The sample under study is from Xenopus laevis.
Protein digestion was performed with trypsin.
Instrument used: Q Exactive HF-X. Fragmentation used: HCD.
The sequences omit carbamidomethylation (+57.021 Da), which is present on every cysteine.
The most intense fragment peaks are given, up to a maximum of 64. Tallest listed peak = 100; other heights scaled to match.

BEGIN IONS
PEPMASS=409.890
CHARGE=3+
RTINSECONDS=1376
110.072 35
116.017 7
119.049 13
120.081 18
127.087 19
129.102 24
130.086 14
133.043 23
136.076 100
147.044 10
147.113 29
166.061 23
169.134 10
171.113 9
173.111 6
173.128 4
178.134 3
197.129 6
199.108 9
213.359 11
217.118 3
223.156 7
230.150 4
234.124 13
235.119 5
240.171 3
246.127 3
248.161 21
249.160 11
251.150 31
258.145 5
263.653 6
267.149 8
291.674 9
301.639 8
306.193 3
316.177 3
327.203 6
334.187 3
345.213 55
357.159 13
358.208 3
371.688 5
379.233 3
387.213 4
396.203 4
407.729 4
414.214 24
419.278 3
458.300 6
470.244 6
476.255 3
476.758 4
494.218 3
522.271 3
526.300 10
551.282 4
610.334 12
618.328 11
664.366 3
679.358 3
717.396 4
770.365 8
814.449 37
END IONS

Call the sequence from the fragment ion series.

With m/z 409.890 and charge 3+, the precursor has a neutral mass of 1226.648 Da.

y series | from C-terminus | start H2O + H+ (19.018):
y1 147.113: +128.095 = K
y2 248.161: +101.048 = T
y3 345.213: +97.052 = P
y4 458.300: +113.087 = L/I
y5 618.328: +160.028 = C(+57.02)
y6 717.396: +99.068 = V
y7 814.449: +97.053 = P
Last y -> MH+ (whole peptide): 413.21 = an unresolved gap

b series, reading in from the N-terminus, initial value a proton (1.007):
b ion 414.214: +413.207 = an unresolved gap
b ion 610.334: +196.120 = tentatively P + V, order unknown
b ion 770.365: +160.031 = C(+57.02)

Reading, N- to C-terminus: [413.207]PVCLPTK (unresolved stretches are given as masses). Leu and Ile weigh the same, so both are written L.

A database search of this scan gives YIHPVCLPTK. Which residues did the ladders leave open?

413.207: YIH, 413.206 by calculation
Whole peptide: calculated 1226.648 Da, measured 1226.648.

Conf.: secure
Fragment annotation:
  136.076 imm. Y
  345.213 y3+
  814.449 y7+
  110.072 imm. H
  251.150 int(IH)
  147.113 y1+
  414.214 b3+
  129.102 y1-H2O+
  133.043 imm. C(cam)
  248.161 y2+
  130.086 y1-NH3+
  357.159 int(PVC)
  610.334 b5+
  249.160 a2+
  618.328 y5+
  169.134 int(PV-CO)
  199.108 int(PT)
  171.113 int(PT-CO)
  770.365 b6+
  223.156 int(IH-CO)
  197.129 int(PV)
  458.300 y4+
  470.244 int(PVCL)
  327.203 y3-H2O+
  173.111 y3++
  235.119 int(HP)
  230.150 y2-H2O+
  717.396 y6+
  396.203 b3-H2O+
  407.729 y7++
  494.218 int(HPVC)
  476.255 y8++
  334.187 int(HPV)